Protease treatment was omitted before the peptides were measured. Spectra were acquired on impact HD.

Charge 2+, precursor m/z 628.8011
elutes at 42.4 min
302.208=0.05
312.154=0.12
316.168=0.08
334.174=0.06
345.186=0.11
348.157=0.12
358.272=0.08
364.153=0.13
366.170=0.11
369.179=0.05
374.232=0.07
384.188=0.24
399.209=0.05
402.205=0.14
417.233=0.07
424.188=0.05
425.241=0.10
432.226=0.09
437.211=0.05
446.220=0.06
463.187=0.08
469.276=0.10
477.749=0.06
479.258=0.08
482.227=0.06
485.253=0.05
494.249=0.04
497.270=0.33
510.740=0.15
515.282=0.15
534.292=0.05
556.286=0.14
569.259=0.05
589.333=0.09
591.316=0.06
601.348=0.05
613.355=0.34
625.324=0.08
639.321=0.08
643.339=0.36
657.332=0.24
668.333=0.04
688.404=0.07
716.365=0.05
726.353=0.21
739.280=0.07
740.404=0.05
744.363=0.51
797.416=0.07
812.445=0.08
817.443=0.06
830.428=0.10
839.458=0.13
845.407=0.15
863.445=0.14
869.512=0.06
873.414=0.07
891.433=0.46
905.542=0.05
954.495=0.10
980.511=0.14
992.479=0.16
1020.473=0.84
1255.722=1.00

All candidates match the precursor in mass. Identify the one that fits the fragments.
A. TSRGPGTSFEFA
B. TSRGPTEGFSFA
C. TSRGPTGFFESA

Selected: A, TSRGPGTSFEFA. The counts of b and y ions that match are 10 for A, 4 for B and 3 for C.

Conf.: 0.99
Ion assignments: {"b10": 1020.47, "b8": 744.36, "b9": 891.43, "b7": 657.33, "b8-H2O": 726.35, "a10": 992.48, "b10^2": 510.74, "b4": 402.21, "b6": 556.29, "SFE internal": 364.15, "y3-H2O": 348.16, "y3": 366.17, "b3": 345.19, "b7-H2O": 639.32, "b9-H2O": 873.41, "b9^2": 446.22, "b9-H2O^2": 437.21, "a8": 716.37, "FEF internal": 424.19}